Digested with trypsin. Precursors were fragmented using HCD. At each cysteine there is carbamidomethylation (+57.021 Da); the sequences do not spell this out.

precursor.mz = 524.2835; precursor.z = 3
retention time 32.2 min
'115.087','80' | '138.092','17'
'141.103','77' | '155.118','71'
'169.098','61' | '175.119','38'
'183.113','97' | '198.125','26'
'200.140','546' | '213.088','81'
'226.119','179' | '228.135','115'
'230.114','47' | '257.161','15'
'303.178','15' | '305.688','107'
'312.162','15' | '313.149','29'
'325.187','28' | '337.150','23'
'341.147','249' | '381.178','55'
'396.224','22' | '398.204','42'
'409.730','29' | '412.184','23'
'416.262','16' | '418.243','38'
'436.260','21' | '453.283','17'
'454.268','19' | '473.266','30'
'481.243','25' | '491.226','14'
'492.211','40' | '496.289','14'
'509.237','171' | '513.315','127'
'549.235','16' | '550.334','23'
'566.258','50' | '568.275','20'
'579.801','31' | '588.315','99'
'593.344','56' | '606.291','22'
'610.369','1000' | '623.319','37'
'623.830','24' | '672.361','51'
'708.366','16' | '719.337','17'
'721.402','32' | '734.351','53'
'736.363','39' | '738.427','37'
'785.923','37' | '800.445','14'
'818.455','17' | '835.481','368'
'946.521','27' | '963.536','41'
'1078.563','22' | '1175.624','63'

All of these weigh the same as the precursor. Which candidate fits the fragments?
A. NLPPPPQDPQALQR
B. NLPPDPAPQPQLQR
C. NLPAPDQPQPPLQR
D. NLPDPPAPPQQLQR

NLPAPDQPQPPLQR (C).

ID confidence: 99%
Annotation: {"610.369": "y(5)", "200.140": "a(2)", "835.481": "y(7)", "341.147": "int. PDQ", "226.119": "int. QP", "509.237": "int. PAPDQ", "513.315": "y(4)", "228.135": "b(2)", "305.688": "y(5)++", "588.315": "y(10)++", "213.088": "int. PD", "141.103": "int. PA-CO", "1175.624": "y(10)", "169.098": "int. PA", "593.344": "y(5)-NH3", "381.178": "int. PAPD", "672.361": "y(12)++", "566.258": "int. PDQPQ", "963.536": "y(8)", "736.363": "b(7)", "175.119": "y(1)", "418.243": "y(7)++", "738.427": "y(6)", "785.923": "p++", "721.402": "y(6)-NH3", "579.801": "y(10)-NH3++", "409.730": "y(7)-NH3++", "325.187": "b(3)", "946.521": "y(8)-NH3", "198.125": "int. QP-CO", "623.830": "y(11)++", "412.184": "int. APDQ", "606.291": "int. PAPDQP", "396.224": "b(4)", "1078.563": "y(9)", "818.455": "y(7)-NH3", "719.337": "b(7)-NH3", "416.262": "y(3)", "708.366": "a(7)", "303.178": "y(2)", "257.161": "y(4)++", "496.289": "y(4)-NH3"}